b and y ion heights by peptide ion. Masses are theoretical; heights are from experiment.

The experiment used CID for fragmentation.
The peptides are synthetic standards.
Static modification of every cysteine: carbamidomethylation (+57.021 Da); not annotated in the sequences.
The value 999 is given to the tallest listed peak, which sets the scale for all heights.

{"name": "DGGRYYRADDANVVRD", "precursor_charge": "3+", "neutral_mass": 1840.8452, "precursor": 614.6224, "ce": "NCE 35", "MZ": [527.739, 673.363, 585.252, 788.390, 470.225, 727.326, 776.861, 728.844, 602.326, 677.792, 434.707, 549.242, 488.283, 389.214, 620.771, 974.454, 647.313, 712.305, 565.781, 903.417, 386.178, 290.146, 487.731, 452.212, 1054.470, 230.077, 868.406, 835.406, 939.443, 337.185, 275.124, 195.111, 394.698, 1130.555, 1169.497, 1240.534, 1293.618, 173.056], "rel": [999, 589, 453, 367, 364, 174, 142, 133, 95, 91, 77, 61, 60, 56, 46, 42, 38, 37, 33, 29, 28, 17, 16, 11, 8, 7, 7, 6, 5, 4, 3, 3, 2, 1, 1, 1, 1, 1], "label": ["b9^2", "y6", "b10^2", "y7", "b8^2", "b13^2", "b14^2", "y12^2", "y5", "b12^2", "b7^2", "b5", "y4", "y3", "b11^2", "y9", "y11^2", "b6", "y10^2", "y8", "b4", "y2", "y9^2", "y8^2", "b9", "b3", "b7", "y14^2", "b8", "y6^2", "b5^2", "y3^2", "y7^2", "y10", "b10", "b11", "y11", "b2"]}

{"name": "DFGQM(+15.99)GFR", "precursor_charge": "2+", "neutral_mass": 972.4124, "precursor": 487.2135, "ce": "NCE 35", "MZ": [711.324, 526.244, 263.103, 379.209, 356.166, 429.700, 175.119, 595.218, 654.303, 448.183, 799.308, 320.124, 322.187, 327.655, 652.240, 858.393], "rel": [999, 294, 289, 222, 222, 185, 115, 94, 93, 75, 60, 52, 48, 32, 16, 1], "label": ["y6", "y4", "b2", "y3", "y6^2", "y7^2", "y1", "b5", "y5", "b4", "b7", "b3", "y2", "y5^2", "b6", "y7"]}

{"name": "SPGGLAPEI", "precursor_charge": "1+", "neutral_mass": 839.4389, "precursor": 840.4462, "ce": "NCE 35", "MZ": [483.256, 358.197, 709.352, 429.234, 412.219, 656.361, 580.309, 753.414, 299.135, 542.318, 599.340, 242.114, 261.145], "rel": [999, 345, 242, 194, 82, 47, 31, 31, 15, 13, 12, 4, 4], "label": ["b6", "y3", "b8", "y4", "b5", "y7", "b7", "y8", "b4", "y5", "y6", "b3", "y2"]}

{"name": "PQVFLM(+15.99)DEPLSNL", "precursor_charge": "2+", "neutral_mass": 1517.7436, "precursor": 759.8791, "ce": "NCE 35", "MZ": [976.444, 543.314, 1186.581, 732.375, 585.340, 1273.613, 934.419, 787.383, 847.402, 1047.503, 472.255, 325.187, 1194.571, 672.356, 333.177, 246.145, 226.119, 1073.497, 1387.656, 446.261, 1293.640], "rel": [999, 729, 263, 239, 222, 176, 165, 123, 105, 98, 85, 84, 81, 80, 75, 35, 14, 12, 10, 7, 3], "label": ["b8", "y5", "b10", "b6", "b5", "b11", "y8", "y7", "b7", "y9", "b4", "b3", "y10", "y6", "y3", "y2", "b2", "b9", "b12", "y4", "y11"]}

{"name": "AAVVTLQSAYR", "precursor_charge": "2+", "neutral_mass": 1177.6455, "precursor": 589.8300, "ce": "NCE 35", "MZ": [838.442, 624.310, 496.251, 338.182, 937.510, 737.394, 518.793, 555.350, 683.409, 841.478, 409.219, 242.150, 341.218, 442.266, 770.441, 1004.541, 469.259, 1036.579, 554.311, 175.119, 419.725, 369.201, 312.659, 1107.616], "rel": [999, 706, 584, 478, 477, 460, 368, 341, 321, 259, 237, 222, 219, 188, 168, 118, 113, 44, 27, 27, 10, 5, 3, 1], "label": ["y7", "y5", "y4", "y2", "y8", "y6", "y9^2", "b6", "b7", "b9", "y3", "b3", "b4", "b5", "b8", "b10", "y8^2", "y9", "y10^2", "y1", "y7^2", "y6^2", "y5^2", "y10"]}

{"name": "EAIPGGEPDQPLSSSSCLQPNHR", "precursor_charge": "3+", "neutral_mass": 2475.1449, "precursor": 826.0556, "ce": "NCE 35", "MZ": [1081.998, 911.929, 1004.961, 1033.471, 751.362, 654.309, 805.889, 314.171, 976.450, 506.243, 593.275, 764.416, 866.389, 693.333, 1151.524, 1138.540, 651.332, 994.448, 468.245, 924.447, 636.791, 525.267, 523.274, 426.221, 1204.584, 1185.543, 326.170, 411.224, 1174.058, 1091.500, 863.402, 1098.511, 1011.479, 382.712, 1291.616, 312.178, 1272.575, 1385.659, 262.140], "rel": [999, 192, 52, 52, 50, 39, 33, 31, 27, 24, 22, 22, 20, 19, 18, 17, 17, 17, 17, 16, 16, 12, 12, 10, 10, 8, 7, 7, 7, 6, 6, 5, 4, 3, 3, 2, 1, 1, 1], "label": ["y20^2", "y16^2", "y18^2", "y19^2", "b8", "b7", "y14^2", "b3", "y17^2", "y8^2", "y10^2", "y6", "b9", "y12^2", "b22^2", "y21^2", "y5", "b10", "b5", "y7", "y11^2", "b6", "y4", "y3", "b12", "y10", "y5^2", "b4", "y22^2", "b11", "y15^2", "y9", "y8", "y6^2", "b13", "y2", "y11", "y12", "y4^2"]}

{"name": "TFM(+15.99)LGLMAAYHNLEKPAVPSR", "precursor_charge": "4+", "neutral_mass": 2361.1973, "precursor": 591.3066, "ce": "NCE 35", "MZ": [705.878, 624.346, 618.661, 656.356, 566.264, 626.362, 776.915, 249.123, 561.959, 701.025, 579.621, 313.685, 754.391, 754.457, 842.435, 741.397, 518.279, 509.243, 359.204, 396.159, 740.360, 555.817, 927.488, 494.600, 679.348, 470.921, 804.881, 730.036, 810.389, 599.654, 952.463, 635.651, 458.272, 377.732, 416.567, 883.500, 881.426, 442.253, 370.880, 295.171, 332.866, 262.151, 898.977, 668.674, 175.119, 252.157, 996.584, 1057.548, 917.455, 265.158, 1002.508, 180.106, 1479.712, 1608.755, 1115.526], "rel": [999, 129, 128, 126, 63, 56, 54, 44, 41, 36, 34, 33, 32, 32, 31, 29, 21, 21, 20, 19, 19, 19, 19, 18, 17, 17, 15, 13, 12, 12, 12, 11, 8, 8, 7, 7, 7, 7, 6, 5, 5, 4, 4, 3, 3, 2, 2, 1, 1, 1, 1, 1, 1, 1, 1], "label": ["y12^2", "y11^2", "y17^3", "y18^3", "b5", "y6", "y14^2", "b2", "y15^3", "b19^3", "b15^3", "y6^2", "y20^3", "y7", "y15^2", "y13^2", "y14^3", "b4", "y3", "b3", "b13^2", "y10^2", "y17^2", "y13^3", "b6", "y12^3", "b14^2", "b20^3", "b7", "y16^3", "b9", "b17^3", "y4", "y7^2", "y11^3", "y8", "b8", "y8^2", "y10^3", "y8^3", "y9^3", "y2", "y16^2", "b18^3", "y1", "y7^3", "y9", "y19^2", "b16^2", "y5^2", "b18^2", "y3^2", "b13", "b14", "b10"]}

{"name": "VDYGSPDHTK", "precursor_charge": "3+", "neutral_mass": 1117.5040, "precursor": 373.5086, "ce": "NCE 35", "MZ": [452.712, 510.225, 215.103, 597.299, 299.153, 342.669, 435.187, 741.353, 193.113, 684.331, 248.160, 147.113, 385.219, 500.246, 522.219, 378.166, 734.299], "rel": [999, 557, 348, 112, 78, 71, 36, 26, 26, 16, 15, 14, 11, 9, 5, 4, 3], "label": ["y8^2", "y9^2", "b2", "y5", "y5^2", "y6^2", "b4", "y7", "y3^2", "y6", "y2", "y1", "y3", "y4", "b5", "b3", "b7"]}

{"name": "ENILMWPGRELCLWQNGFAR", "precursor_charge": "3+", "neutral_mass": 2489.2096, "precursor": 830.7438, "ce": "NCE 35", "MZ": [806.902, 787.381, 803.899, 963.971, 601.301, 1010.985, 692.347, 750.360, 775.388, 1124.069, 878.427, 450.246, 697.338, 357.177, 1151.542, 564.289, 576.274, 470.261, 549.282, 1020.993, 670.345, 991.511, 941.455, 1097.556, 1339.683, 884.433, 1123.038, 393.224, 1612.797, 1181.091, 246.156, 1393.668, 244.093, 496.259, 1226.599, 1499.713, 1264.625, 1606.791, 1798.877, 1703.844], "rel": [999, 802, 748, 675, 469, 421, 365, 362, 338, 333, 331, 317, 314, 278, 254, 228, 184, 168, 152, 136, 134, 134, 130, 107, 104, 101, 98, 78, 74, 68, 57, 56, 55, 55, 50, 24, 20, 11, 8, 4], "label": ["b13^2", "b6", "y13^2", "b15^2", "b5", "y16^2", "y6", "b12^2", "y12^2", "y18^2", "y7", "y4", "y11^2", "b3", "y9", "y5", "y9^2", "b4", "b9^2", "b16^2", "b11^2", "y8", "b8", "b9", "b11", "b7", "b18^2", "y3", "b13", "y19^2", "y2", "y11", "b2", "y8^2", "b10", "b12", "y10", "y13", "b14", "y14"]}

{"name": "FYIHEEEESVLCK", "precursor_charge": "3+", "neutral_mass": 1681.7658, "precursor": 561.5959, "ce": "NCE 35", "MZ": [686.824, 420.228, 606.328, 768.356, 768.837, 519.296, 539.230, 474.709, 582.746, 735.371, 311.139, 307.143, 630.282, 948.410, 632.280, 819.367, 1077.452, 410.187, 864.413, 688.822, 1164.484, 260.152, 303.668, 690.325, 424.223, 368.189, 1122.498, 432.710, 993.456, 345.666, 497.232, 1263.553, 281.145, 1376.637, 561.282, 210.617, 1259.557], "rel": [999, 679, 519, 258, 258, 251, 250, 173, 171, 168, 154, 116, 100, 99, 91, 78, 67, 61, 50, 47, 44, 30, 29, 29, 29, 23, 17, 16, 14, 10, 9, 6, 4, 3, 2, 2, 1], "label": ["y11^2", "y3", "y5", "y12^2", "b12^2", "y4", "b8^2", "b7^2", "b9^2", "y6", "b2", "y2", "y10^2", "b7", "b10^2", "b6", "b8", "b6^2", "y7", "b11^2", "b9", "y4^2", "y5^2", "b5", "b3", "y6^2", "y9", "y7^2", "y8", "b5^2", "y8^2", "b10", "b4^2", "b11", "b4", "y3^2", "y10"]}

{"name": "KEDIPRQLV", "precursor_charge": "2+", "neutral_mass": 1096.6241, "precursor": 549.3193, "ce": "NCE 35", "MZ": [612.383, 969.536, 725.467, 840.494, 490.780, 373.172, 486.256, 434.238, 258.145, 258.169, 515.330, 739.410, 867.468, 980.552, 370.208, 583.309, 485.272, 359.229, 231.170, 306.695, 292.158, 363.237], "rel": [999, 534, 530, 460, 341, 270, 189, 128, 107, 107, 42, 36, 21, 20, 15, 11, 9, 9, 8, 7, 5, 4], "label": ["y5", "y8", "y6", "y7", "b8^2", "b3", "b4", "b7^2", "b2", "y4^2", "y4", "b6", "b7", "b8", "b6^2", "b5", "y8^2", "y3", "y2", "y5^2", "b5^2", "y6^2"]}